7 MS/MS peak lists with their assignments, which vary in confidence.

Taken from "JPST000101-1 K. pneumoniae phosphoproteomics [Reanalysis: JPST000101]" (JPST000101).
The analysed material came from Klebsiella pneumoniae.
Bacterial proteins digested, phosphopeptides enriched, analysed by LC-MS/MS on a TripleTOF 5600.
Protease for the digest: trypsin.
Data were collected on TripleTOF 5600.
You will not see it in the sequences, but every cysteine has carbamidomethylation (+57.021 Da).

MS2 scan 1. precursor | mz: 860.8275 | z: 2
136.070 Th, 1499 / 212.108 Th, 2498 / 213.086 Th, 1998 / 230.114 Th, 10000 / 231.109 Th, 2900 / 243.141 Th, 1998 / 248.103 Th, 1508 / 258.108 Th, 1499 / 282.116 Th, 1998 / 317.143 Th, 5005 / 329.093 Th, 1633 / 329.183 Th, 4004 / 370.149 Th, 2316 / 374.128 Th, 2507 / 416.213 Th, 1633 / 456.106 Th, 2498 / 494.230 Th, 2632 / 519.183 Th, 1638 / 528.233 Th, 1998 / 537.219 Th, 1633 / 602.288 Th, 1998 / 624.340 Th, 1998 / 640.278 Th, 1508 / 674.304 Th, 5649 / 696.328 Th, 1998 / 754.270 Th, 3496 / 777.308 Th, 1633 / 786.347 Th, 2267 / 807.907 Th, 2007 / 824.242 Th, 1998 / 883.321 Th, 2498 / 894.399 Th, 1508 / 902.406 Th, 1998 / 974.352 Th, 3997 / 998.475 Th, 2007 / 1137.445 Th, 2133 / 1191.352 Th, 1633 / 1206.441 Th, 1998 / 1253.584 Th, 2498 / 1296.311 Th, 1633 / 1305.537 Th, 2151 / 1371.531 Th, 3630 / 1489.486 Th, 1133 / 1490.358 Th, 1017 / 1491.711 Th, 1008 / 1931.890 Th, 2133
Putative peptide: unassigned

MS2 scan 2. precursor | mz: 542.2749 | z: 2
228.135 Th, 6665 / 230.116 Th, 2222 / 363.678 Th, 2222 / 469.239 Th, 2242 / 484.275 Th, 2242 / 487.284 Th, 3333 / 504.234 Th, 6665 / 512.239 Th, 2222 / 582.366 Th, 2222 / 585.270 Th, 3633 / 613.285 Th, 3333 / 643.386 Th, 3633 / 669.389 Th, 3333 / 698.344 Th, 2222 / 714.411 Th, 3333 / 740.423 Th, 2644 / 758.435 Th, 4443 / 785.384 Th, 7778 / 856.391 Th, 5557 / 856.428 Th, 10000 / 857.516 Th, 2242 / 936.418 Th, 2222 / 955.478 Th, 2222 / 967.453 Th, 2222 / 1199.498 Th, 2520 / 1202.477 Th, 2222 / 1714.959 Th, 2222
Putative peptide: GAVASLTS(+79.97)VAK
Confidence in the match: low, 55%
Competing matches: GAVASLT(+79.97)SVAK (low, 40%)
Localization is not certain.
Ions assigned (first sequence): 228.14 [b3+], 469.24 [y9-H2O++], 487.28 [y5-H3PO4+], 585.27 [y5+], 698.34 [y6+], 758.44 [y8-H3PO4+], 785.38 [y7+], 856.43 [y8+], 857.52 [y9-H3PO4+], 955.48 [y9+]

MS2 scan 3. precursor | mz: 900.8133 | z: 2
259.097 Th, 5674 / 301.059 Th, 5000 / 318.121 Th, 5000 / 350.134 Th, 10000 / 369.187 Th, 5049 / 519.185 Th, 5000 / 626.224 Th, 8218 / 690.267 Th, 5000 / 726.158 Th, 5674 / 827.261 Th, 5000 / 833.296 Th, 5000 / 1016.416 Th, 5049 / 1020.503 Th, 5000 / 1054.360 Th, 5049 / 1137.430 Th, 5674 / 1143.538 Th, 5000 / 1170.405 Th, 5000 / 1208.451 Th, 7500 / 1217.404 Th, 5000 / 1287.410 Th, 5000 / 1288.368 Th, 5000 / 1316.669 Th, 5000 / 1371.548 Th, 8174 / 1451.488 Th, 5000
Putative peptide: YGEY(+79.97)AYYEYEY(+79.97)K
Confidence in the match: moderate, 65%
Competing matches: YGEY(+79.97)AYY(+79.97)EYEYK (very low, 15%)
Localization is not certain.
Ions assigned (first sequence): 350.13 [b3+], 519.19 [y3+], 827.26 [b6+], 1137.43 [y7+], 1208.45 [y8+], 1451.49 [y9+]

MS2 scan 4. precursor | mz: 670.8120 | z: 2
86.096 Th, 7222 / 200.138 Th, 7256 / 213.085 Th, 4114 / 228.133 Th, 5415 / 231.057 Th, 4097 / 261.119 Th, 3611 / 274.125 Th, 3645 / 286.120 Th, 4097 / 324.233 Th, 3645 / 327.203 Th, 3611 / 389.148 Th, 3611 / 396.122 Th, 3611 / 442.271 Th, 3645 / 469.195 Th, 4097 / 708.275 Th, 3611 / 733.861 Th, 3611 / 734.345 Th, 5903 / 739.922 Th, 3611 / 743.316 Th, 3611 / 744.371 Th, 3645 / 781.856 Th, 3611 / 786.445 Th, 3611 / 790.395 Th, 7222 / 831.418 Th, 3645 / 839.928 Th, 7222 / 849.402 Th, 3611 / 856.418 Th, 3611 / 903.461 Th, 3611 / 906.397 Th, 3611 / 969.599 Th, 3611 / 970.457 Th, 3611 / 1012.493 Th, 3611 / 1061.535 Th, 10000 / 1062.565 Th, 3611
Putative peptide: unidentified

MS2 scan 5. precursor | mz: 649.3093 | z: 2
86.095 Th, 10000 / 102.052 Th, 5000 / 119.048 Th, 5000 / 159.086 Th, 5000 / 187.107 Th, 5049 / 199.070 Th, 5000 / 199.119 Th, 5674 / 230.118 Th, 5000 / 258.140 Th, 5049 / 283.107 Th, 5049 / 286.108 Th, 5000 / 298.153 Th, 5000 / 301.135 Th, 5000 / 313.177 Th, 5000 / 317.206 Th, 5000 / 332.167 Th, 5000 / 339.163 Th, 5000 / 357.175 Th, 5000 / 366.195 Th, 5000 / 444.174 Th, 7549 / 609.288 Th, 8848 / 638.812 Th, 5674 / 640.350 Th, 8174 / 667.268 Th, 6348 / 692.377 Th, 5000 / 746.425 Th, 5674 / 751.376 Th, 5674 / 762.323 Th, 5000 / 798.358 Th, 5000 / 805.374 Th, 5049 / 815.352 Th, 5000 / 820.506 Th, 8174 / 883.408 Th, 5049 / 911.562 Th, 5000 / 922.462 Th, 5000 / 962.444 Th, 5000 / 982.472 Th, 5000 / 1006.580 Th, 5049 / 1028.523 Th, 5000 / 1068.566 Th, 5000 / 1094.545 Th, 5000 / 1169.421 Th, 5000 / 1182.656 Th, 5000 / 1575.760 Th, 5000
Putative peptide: unassigned

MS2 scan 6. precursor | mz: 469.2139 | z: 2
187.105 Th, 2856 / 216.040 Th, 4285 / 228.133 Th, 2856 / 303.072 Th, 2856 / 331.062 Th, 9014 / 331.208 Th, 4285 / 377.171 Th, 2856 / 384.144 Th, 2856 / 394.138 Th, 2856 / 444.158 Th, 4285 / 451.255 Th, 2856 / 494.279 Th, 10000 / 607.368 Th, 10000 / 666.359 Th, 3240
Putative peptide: SY(+79.97)IYGVR
Confidence in the match: very low, 35%
Ions assigned: 216.04 [imm Y(ph)], 303.07 [a2+], 331.21 [y3+], 444.16 [b3+], 494.28 [y4+], 607.37 [y5+]

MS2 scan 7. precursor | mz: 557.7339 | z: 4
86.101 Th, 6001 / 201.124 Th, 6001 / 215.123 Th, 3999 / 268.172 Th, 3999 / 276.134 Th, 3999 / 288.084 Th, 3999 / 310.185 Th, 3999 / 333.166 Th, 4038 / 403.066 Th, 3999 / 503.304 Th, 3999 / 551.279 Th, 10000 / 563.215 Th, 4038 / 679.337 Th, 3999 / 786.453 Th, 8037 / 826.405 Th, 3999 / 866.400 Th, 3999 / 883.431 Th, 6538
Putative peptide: unknown